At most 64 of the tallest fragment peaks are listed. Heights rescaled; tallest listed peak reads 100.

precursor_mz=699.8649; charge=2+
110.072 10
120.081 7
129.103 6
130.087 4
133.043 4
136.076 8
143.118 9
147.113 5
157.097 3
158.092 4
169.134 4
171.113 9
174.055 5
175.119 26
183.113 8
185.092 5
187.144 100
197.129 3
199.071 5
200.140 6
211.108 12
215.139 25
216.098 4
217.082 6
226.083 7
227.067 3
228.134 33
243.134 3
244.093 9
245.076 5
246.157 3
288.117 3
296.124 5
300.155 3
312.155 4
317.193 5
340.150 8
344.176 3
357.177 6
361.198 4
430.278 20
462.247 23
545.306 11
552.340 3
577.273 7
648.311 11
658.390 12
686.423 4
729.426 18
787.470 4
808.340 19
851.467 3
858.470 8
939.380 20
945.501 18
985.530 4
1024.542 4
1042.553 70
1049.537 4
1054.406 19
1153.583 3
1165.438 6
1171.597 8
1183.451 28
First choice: LNEPSEALDLAAR
Confidence in the match: 0.99
Modified residues: none; Formula: C59H99N17O22; Theoretical neutral mass: 1397.7151 Da; Precursor error: +0.1 ppm; Matched intensity: 40%
Identified fragments: 175.119: y1, 246.157: y2, 317.193: y3, 430.278: y4, 545.306: y5, 658.390: y6, 729.426: y7, 858.470: y8, 945.501: y9, 1042.553: y10, 1171.597: y11, 228.134: b2, 357.177: b3, 1153.583: b11, 158.092: y1-NH3, 1024.542: y10-H2O, 211.108: b2-NH3, 340.150: b3-NH3, 200.140: a2, 288.117: int. SEA, 300.155: int. ALD

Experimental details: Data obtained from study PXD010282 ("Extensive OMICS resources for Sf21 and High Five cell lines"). Species listed for the study: Spodoptera frugiperda and Trichoplusia ni. Sample details: strain: Sf21; material: cells; extract: tryptic peptides, high pH reversed-phase prefractionated; method: MaxQuant Andromeda peak list, HCD FTMS. enzyme=trypsin. Multiply charged fragments may be listed at their singly charged m/z, since the data were charge-deconvoluted.